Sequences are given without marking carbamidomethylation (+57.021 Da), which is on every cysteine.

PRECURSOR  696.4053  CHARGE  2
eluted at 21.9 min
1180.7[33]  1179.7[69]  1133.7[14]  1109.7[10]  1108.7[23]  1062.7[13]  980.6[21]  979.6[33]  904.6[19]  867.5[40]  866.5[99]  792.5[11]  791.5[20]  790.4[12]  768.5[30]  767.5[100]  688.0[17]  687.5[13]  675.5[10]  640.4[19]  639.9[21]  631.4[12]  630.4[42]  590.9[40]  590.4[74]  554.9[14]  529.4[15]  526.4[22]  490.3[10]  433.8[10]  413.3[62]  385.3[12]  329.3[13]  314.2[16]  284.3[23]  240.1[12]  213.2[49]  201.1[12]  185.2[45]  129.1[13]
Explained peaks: y3 329.3, y5 529.4, y6 630.4, y7 767.5, y8 866.5, y8++ 433.8, y9 979.6, y9++ 490.3, y10 1108.7, y10++ 554.9, y11 1179.7, y11++ 590.4, y12++ 639.9, b2 213.2, b3 284.3, b4 413.3, b5 526.4, a2 185.2, a4 385.3, precursor-H2O++ 687.5, y6 isotope 631.4, y7 isotope 768.5, y8 isotope 867.5, y9 isotope 980.6, y10 isotope 1109.7, y11 isotope 1180.7
Suggested sequence: IVAEIVHTSLGPR (prob. 0.99)
Modified residues: none
Calculated monoisotopic mass: 1390.7932 Da
Precursor error: +2.0 ppm
Matched intensity: 80%
Bond coverage: 9 of 12
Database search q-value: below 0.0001
Source protein: Thermosome (Nmar_1792, A9A3Y8)
Residues: 38-50
Observed mass: 1390.796 Da
Order not shown by the fragments: S9-L10, G11-R13

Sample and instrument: Sample origin: Nitrosopumilus maritimus SCM1. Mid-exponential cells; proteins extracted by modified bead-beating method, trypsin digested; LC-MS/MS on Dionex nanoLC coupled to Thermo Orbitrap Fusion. Conditions of this sample: strain: SCM1; material: whole cells; medium: trace metal clean medium with 1 mM ammonia. enzyme=trypsin. Instrument | Orbitrap Fusion. Fragment m/z values are accurate only to about 0.5.